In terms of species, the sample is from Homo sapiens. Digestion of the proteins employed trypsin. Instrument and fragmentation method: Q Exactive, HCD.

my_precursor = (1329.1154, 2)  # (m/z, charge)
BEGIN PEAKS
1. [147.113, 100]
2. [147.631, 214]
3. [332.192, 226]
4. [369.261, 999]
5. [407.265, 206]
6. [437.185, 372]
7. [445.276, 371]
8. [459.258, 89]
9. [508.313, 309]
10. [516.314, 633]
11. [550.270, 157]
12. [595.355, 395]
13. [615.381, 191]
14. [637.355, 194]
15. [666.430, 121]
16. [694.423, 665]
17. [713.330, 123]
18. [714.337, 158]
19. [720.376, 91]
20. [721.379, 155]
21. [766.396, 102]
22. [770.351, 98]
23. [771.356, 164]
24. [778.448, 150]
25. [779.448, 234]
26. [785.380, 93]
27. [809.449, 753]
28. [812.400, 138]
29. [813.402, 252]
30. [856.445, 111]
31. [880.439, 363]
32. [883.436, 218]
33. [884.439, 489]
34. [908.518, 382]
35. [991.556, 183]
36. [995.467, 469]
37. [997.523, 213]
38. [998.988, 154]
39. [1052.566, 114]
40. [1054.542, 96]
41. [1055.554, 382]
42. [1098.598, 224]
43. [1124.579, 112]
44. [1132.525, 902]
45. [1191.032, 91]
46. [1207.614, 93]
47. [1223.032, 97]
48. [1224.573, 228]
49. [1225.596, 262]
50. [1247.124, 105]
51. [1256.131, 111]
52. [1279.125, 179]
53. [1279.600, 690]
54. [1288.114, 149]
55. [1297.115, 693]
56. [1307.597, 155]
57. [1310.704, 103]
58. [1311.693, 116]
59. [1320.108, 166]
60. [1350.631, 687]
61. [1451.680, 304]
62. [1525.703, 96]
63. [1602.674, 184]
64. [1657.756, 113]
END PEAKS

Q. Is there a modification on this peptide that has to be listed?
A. Yes. Modification(s): oxidation on M9 and trioxidation on C10.

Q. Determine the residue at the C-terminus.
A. K, that is, lysine.

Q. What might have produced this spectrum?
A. LVRPEVDVM[Oxidation]C[Trioxidation]TAFHDNEETFLK
Estimated probability: 0.90

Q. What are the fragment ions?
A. 147.113 y1; 369.261 b3; 407.265 y3; 508.313 y4; 595.355 b5; 637.355 y5; 666.430 a6; 694.423 b6; 766.396 y6; 809.449 b7; 880.439 y7; 908.518 b8; 991.556 b9-CH4SO; 995.467 y8; 1055.554 b9; 1132.525 y9; 1191.032 y20-CH4SO++; 1223.032 y20++; 1279.600 y10; 1297.115 precursor-CH4SO++; 1307.597 b11; 1320.108 precursor-H2O++; 1350.631 y11; 1451.680 y12; 1525.703 b13; 1602.674 y13

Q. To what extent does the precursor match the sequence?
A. Error +0.5 ppm vs. calculated m/z 1329.1147.

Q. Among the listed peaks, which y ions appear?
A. y1, y3, y4, y5, y6, y7, y8, y9, y10, y11, y12, y13 and y20.

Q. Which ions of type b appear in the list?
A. b3, b5, b6, b7, b8, b9, b11 and b13.

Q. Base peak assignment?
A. The peak at m/z 369.261 is b3: the first 3 residues (LVR), charge 1+.